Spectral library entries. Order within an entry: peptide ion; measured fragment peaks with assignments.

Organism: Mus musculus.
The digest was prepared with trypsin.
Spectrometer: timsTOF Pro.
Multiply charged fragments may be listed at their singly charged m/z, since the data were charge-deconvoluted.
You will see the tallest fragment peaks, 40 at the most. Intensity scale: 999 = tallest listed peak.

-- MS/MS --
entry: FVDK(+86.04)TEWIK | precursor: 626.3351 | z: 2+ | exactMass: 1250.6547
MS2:
261.159[16]
283.143[29]
294.182[18]
361.242[16]
362.172[40] b3+
379.198[16]
406.222[32]
441.213[19]
441.251[38]
446.279[25] y3+
474.298[24]
491.242[31]
503.291[22]
540.281[18]
542.787[40]
552.286[37]
553.286[60] b8++
571.285[17]
575.320[22] y4+
576.306[24] b4+
618.302[48]
638.148[21]
676.366[63] y5+
678.350[17]
700.387[333]
811.417[42]
828.448[144]
870.447[33]
890.496[45] y6+
941.527[177]
943.546[26]
960.485[21]
990.527[26]
1005.528[259] y7+
1104.593[83] y8+
1107.557[42]
1119.516[38]
1233.643[60]
1251.662[999] prec+
1252.585[109]
Confidence in the match: probable

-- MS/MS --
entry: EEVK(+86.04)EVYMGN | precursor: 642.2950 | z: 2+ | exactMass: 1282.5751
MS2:
231.094[87] a2+
295.109[110] internal-YM
321.119[206] y3+
408.261[94]
443.250[115] internal-EVK(+86.04)
482.238[240] b7++
484.184[333] y4+
548.259[190]
551.760[93]
554.286[269] b4-H2O+
572.292[402] b4+
577.768[98] y9++
578.318[131]
581.239[116]
583.255[238] y5+
606.311[113] internal-K(+86.04)EVY
636.335[205]
683.322[390] b5-H2O+
701.333[690] b5+
735.338[167]
743.373[109]
749.322[131]
782.389[401] b6-H2O+
793.377[102]
800.407[999] b6+
802.429[154]
803.396[95]
910.435[106]
935.470[157] a7+
945.376[288]
945.456[228] b7-H2O+
963.465[390] b7+
964.466[595]
1058.455[196]
1094.497[237] b8+
1151.523[167] b9+
1153.614[121]
1266.680[125]
1283.617[676]
1284.694[738]
Confidence in the match: probable

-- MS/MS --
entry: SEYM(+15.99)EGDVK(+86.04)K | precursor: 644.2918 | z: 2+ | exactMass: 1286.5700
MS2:
361.243[35] y2+
380.143[20] b3+
440.148[15] internal-EYM(+15.99)
460.317[15] y3+
527.177[42] b4+
527.249[19] y8-H2O++
575.334[10] y4+
601.278[15]
632.361[96] y5+
638.209[10] b5-H2O+
656.222[55] b5+
762.406[37]
828.270[21] b7+
908.437[135] y7+
927.340[36] b8+
1008.508[20]
1071.504[397] y8+
1073.493[11]
1141.460[15] b9+
1182.538[15] y9-H2O+
1223.577[69]
1233.536[15]
1269.568[80]
1287.577[999] prec+
1520.796[100]
Confidence in the match: probable